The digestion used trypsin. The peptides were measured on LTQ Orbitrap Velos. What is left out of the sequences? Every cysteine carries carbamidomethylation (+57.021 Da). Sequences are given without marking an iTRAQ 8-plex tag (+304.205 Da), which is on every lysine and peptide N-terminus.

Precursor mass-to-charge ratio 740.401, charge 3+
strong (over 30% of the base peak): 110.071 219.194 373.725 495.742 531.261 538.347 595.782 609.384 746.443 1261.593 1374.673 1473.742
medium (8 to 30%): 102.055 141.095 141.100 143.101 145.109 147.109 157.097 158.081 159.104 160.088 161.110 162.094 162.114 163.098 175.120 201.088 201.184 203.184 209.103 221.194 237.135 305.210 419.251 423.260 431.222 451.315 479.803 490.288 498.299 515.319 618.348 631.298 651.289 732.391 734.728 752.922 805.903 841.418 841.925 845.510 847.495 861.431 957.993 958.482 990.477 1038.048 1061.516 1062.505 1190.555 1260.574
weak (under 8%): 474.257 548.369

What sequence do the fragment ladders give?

The precursor sits at m/z 740.401 with charge 3+, so the neutral mass is 2218.181 Da.

y series from the C-terminal end, starting value H2O + H+ (19.018):
y1 451.315: +432.297 = K(+304.21)
y2 538.347: +87.032 = S
y3 609.384: +71.037 = A
y4 746.443: +137.059 = H
y5 845.510: +99.067 = V
From the end of the y ladder to the whole peptide (MH+): 1373.68 = unidentified residues

The b series is read from the N-terminus and starts from a proton (1.007):
b1 419.251: +418.244 = N with the terminal +304.21
b2 490.288: +71.037 = A
b3 618.348: +128.060 = Q
b4 732.391: +114.043 = N
b5 861.431: +129.040 = E
b6 990.477: +129.046 = E
b7 1061.516: +71.039 = A
b8 1190.555: +129.039 = E
b9 1261.593: +71.038 = A
b10 1374.673: +113.080 = L/I
b11 1473.742: +99.069 = V

The match is the peptide NAQNEEAEALVHASK. Its calculated mass is 2218.180 Da. These steps cannot tell L from I.

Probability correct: 0.99
Labelled peaks:
y1: 451.315
y2: 538.347
y3: 609.384
y4: 746.443
y4++: 373.725
y5: 845.510
y5++: 423.260
y6++: 479.803
y7++: 515.319
b1: 419.251
b2: 490.288
b3: 618.348
b4: 732.391
b5: 861.431
b6: 990.477
b7: 1061.516
b8: 1190.555
b9: 1261.593
b10: 1374.673
b11: 1473.742
b12++: 805.903
b13++: 841.418
precursor-NH3+++: 734.728
internal EA: 201.088
internal HA: 209.103
internal VH: 237.135
immonium E: 102.055
immonium H: 110.071
cleaved tag: 305.210
b13++ iso1: 841.925